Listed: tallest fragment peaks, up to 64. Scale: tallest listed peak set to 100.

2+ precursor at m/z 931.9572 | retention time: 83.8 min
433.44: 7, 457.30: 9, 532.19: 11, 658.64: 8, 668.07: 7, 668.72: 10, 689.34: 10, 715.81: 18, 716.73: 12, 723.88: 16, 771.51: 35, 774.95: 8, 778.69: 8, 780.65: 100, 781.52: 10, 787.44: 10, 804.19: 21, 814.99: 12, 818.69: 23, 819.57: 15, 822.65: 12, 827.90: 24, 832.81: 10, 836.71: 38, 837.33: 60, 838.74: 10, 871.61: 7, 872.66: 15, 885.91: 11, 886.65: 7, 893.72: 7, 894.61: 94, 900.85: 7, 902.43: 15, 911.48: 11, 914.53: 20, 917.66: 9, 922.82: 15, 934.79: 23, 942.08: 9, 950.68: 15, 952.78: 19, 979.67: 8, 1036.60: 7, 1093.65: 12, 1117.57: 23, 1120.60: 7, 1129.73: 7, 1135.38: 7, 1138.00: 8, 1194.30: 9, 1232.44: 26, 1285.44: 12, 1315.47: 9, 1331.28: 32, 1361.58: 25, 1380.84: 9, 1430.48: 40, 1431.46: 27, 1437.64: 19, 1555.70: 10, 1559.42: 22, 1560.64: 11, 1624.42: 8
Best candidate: ILAKGDATTDMDVVEIDG (very strong)
Modifications: none
Calculated monoisotopic mass: 1861.8979 Da
Precursor error: +1.0 ppm
Intensity explained: 47%
Bonds covered: 11 of 17
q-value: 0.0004
From protein: PTS glucose transporter subunit IIA (CPZ25_020425, A0A4P9CF28)
Location: 726-743
Labelled peaks:
532.19: y5
1194.30: y11
1437.64: y14
818.69: y16^2
871.61: b9
1117.57: b11
1232.44: b12
1331.28: b13
1430.48: b14
715.81: b14^2
1559.42: b15
780.65: b15^2
837.33: b16^2
894.61: b17^2
922.82: precursor-18^2
1431.46: b14 isotope

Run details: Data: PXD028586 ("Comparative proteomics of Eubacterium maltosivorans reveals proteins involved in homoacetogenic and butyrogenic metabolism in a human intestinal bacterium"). This one is from Eubacterium maltosivorans. Sample conditions: material: cells; time: late exponential phase. Proteins were proteolysed with trypsin. The measurements used LTQ Orbitrap as the mass spectrometer and CID for fragmentation. Fragment masses are of low resolution, good to about 0.5 m/z.